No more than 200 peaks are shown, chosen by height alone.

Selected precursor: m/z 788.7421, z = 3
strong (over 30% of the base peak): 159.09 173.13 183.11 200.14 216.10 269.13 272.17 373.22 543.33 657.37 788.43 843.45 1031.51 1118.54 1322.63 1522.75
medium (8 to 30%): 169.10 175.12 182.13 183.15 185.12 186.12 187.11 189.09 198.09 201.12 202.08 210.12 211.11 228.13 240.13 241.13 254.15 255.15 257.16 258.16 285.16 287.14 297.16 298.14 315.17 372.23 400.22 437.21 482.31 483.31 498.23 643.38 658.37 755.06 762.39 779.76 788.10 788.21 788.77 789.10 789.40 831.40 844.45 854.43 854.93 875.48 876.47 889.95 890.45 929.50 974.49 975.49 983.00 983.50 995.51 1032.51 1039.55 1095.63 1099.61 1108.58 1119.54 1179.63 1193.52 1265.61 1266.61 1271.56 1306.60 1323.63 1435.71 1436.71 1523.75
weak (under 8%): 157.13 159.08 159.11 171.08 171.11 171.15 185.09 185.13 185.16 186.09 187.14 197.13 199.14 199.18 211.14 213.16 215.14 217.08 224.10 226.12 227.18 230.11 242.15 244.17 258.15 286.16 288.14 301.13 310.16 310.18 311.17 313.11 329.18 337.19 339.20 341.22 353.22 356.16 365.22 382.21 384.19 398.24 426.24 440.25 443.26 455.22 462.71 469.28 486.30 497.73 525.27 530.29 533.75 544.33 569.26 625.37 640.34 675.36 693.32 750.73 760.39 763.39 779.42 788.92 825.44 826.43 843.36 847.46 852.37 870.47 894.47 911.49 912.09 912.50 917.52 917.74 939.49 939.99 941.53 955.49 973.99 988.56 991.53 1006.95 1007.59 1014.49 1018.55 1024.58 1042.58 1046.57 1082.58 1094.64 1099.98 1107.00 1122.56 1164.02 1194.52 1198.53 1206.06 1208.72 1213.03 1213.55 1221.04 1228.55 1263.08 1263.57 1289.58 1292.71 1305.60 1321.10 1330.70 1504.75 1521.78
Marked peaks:
m/z 175.12: y1 +R
m/z 272.17: y2 +P
m/z 373.22: y3 +T
m/z 486.30: y4 +L
m/z 543.33: y5 +G
m/z 843.45: y7 +WN
m/z 974.49: y8 +M
m/z 1031.51: y9 +G
m/z 1118.54: y10 +S
m/z 1265.61: y11 +F
m/z 1322.63: y12 +G
m/z 1435.71: y13 +L
m/z 1522.75: y14 +S
m/z 889.95: y16++ +AK[Carbamidomethyl]
m/z 939.49: y17++ +V
m/z 983.00: y18++ +S
m/z 1039.55: y19++ +I
m/z 216.10: b3 +GAS
m/z 287.14: b4 +A
m/z 400.22: b5 +I
m/z 929.50: b10
m/z 1042.58: b11 +L
m/z 1099.61: b12 +G
m/z 1521.78: b16
m/z 854.43: b17++ +W
m/z 255.15: y2-NH3
m/z 469.28: y4-NH3
m/z 640.34: y6-NH3
m/z 826.43: y7-NH3
m/z 1014.49: y9-NH3
m/z 1305.60: y12-NH3
m/z 973.99: y18-H2O++
m/z 198.09: b3-H2O
m/z 269.13: b4-H2O
m/z 382.21: b5-H2O
m/z 825.44: b9-NH3
m/z 911.49: b10-H2O
m/z 1024.58: b11-H2O
m/z 1082.58: b12-NH3
m/z 1504.75: b16-NH3
m/z 372.23: a5
m/z 157.13: AI-CO internal
m/z 159.08: AS internal
m/z 159.11: SV-CO internal
m/z 169.10: SV-H2O internal
m/z 171.11: VA internal
m/z 173.13: IS-CO internal
m/z 183.11: IS-H2O internal
m/z 185.13: AI internal
m/z 187.11: SV internal
m/z 187.14: LT-CO internal
m/z 197.13: LT-H2O internal
m/z 201.12: IS internal
m/z 215.14: LT internal
m/z 230.11: ASA internal
m/z 240.13: SVA-H2O internal
m/z 257.16: AK[Carbamidomethyl] internal
m/z 258.15: SVA internal
m/z 285.16: NGL internal
m/z 301.13: WN internal
m/z 443.26: SVAK[Carbamidomethyl] internal
m/z 159.09: immonium W
m/z 288.14: b4 iso1
m/z 544.33: y5 iso1
m/z 844.45: y7 iso1
m/z 854.93: b17++ iso1
m/z 890.45: y16++ iso1
m/z 939.99: y17++ iso1
m/z 975.49: y8 iso1
m/z 983.50: y18++ iso1
m/z 1032.51: y9 iso1
m/z 1119.54: y10 iso1
m/z 1266.61: y11 iso1
m/z 1306.60: y12-NH3 iso1
m/z 1323.63: y12 iso1
m/z 1436.71: y13 iso1
m/z 1523.75: y14 iso1
Matches:
#1 GASAISVAK[Carbamidomethyl]SLGFSGMWNGLTPR, 0.75
Observed mass: 2363.204 Da

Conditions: The sample was prepared from Drosophila melanogaster. Recorded for this sample: material: ovary; genotype: transgenic Zucchini-TurboID; treatment: bait: Zucchini-TurboID; extract: streptavidin-enriched biotinylated peptides. Protease for the digest: trypsin. Spectra were acquired by HCD fragmentation; the instrument was Orbitrap Eclipse.